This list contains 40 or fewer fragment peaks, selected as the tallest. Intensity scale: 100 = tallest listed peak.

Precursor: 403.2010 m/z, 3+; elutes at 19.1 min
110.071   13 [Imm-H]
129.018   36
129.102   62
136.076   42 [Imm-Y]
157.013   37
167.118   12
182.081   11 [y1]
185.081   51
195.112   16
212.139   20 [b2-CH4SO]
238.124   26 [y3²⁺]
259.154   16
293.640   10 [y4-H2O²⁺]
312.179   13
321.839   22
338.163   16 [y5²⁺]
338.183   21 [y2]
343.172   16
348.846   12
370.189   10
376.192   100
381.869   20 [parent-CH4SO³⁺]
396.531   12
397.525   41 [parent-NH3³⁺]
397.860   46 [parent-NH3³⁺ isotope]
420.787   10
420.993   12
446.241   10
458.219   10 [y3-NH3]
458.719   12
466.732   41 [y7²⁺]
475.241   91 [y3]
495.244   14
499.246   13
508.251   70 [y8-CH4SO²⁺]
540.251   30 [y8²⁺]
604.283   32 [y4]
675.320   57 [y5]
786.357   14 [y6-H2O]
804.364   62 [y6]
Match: KM(ox)KEAEHRY (confidence 99%)
Calculated monoisotopic mass: 1206.5815 Da; Mass error: -0.3 ppm; Bond coverage: 8 of 8; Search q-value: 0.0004; Protein: Integrin alpha-D (ITGAD, Q13349); Residues: 944-952; Species: Homo sapiens; Stretches of unproven order: none

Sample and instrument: The sample originates from Homo sapiens. The sample: extract: HLA-I bound peptides (immunoprecipitation). Protease treatment was omitted before the peptides were measured. Spectra were acquired by HCD fragmentation; the instrument was Orbitrap Fusion Lumos.